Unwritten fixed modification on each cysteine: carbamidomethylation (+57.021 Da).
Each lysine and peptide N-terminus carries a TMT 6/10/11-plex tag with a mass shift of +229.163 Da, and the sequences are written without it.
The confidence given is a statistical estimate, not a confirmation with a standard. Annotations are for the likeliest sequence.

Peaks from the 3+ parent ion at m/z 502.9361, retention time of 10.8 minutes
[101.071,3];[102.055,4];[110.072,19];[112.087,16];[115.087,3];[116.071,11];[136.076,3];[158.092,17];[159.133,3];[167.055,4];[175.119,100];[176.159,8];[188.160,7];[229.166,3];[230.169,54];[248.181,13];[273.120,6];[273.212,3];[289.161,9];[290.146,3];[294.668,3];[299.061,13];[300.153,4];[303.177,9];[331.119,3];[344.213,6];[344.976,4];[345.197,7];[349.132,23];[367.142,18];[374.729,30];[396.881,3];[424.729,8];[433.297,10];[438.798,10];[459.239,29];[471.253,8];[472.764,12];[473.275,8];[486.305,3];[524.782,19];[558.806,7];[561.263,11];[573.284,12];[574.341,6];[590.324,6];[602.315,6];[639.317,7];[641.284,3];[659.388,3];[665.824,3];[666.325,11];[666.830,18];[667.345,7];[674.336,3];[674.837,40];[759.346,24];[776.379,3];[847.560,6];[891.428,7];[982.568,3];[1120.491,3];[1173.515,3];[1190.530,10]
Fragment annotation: 112.087 immonium R-NH3, 158.092 y1-NH3, 175.119 y1, 230.169 tag ion, 273.120 y2-NH3, 290.146 y2, 344.213 b1, 374.729 y4^2, 459.239 b2, 524.782 y7^2, 558.806 b6^2, 573.284 b3, 574.341 internal-DKT, 759.346 b5
Match: NDNADKTDR
P(correct): 99%
Elemental formula: C55[13C]8H105N17[15N]2O23
Monoisotopic mass: 1505.7840 Da
Error: +1.7 ppm
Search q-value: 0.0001
Species: Homo sapiens
Observed mass: 1505.786 Da
Order taken from the database: A4-D5

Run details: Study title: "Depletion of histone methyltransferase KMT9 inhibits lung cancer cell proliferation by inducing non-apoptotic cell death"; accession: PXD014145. The material is from Homo sapiens. Conditions of this sample: strain: A549; material: cells; time: 3 days after transfection; medium: DMEM with 10% fetal calf serum; mixed conditions: siControl and siKMT9alpha knock-down, 4 replicates each. Digestion enzyme: trypsin. Instrument = Q Exactive; fragmentation = HCD.